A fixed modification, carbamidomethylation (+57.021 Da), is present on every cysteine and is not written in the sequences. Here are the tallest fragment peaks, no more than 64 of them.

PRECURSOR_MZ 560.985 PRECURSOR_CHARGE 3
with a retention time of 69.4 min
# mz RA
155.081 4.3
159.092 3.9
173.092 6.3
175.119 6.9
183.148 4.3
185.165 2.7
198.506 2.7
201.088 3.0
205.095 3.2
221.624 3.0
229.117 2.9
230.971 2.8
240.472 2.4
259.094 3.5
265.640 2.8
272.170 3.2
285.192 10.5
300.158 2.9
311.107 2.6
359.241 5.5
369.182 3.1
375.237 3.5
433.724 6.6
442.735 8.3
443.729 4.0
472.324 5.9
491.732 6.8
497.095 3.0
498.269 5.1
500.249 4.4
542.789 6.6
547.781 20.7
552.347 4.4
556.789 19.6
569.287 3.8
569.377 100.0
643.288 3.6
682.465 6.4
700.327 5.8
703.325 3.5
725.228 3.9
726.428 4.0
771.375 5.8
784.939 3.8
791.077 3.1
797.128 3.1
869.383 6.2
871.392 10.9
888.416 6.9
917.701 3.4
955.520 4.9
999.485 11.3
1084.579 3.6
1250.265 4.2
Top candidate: IDGREEGNKLPIAIR (99%)
Chemical formula: C72H125N23O23; Explained intensity: 60%; Bond coverage: 9 of 14; Source protein: 3-phosphoshikimate 1-carboxyvinyltransferase (aroA, O67494); Residues: 135-149
Annotation:
175.119,y_1
221.624,b_4++
229.117,b_2
259.094,internal-EE
285.192,y_5++
359.241,y_3
472.324,y_4
491.732,b_9-NH3++
500.249,b_9++
547.781,b_10-H2O++
552.347,y_5-NH3
556.789,b_10++
569.377,y_5
682.465,y_6
700.327,b_6
871.392,b_8
999.485,b_9

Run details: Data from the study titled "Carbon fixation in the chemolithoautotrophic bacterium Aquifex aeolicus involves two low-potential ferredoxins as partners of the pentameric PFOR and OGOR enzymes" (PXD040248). The sample was obtained from Aquifex aeolicus. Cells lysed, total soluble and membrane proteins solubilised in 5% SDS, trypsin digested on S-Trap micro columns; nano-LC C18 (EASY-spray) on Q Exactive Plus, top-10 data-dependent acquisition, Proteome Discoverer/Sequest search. Sample conditions: strain: VF5; material: cells; medium: SME mineral medium with H2/CO2 and thiosulfate; time: late exponential phase; extract: soluble fraction. Peptides were produced with trypsin as the protease. Peptides were fragmented with HCD.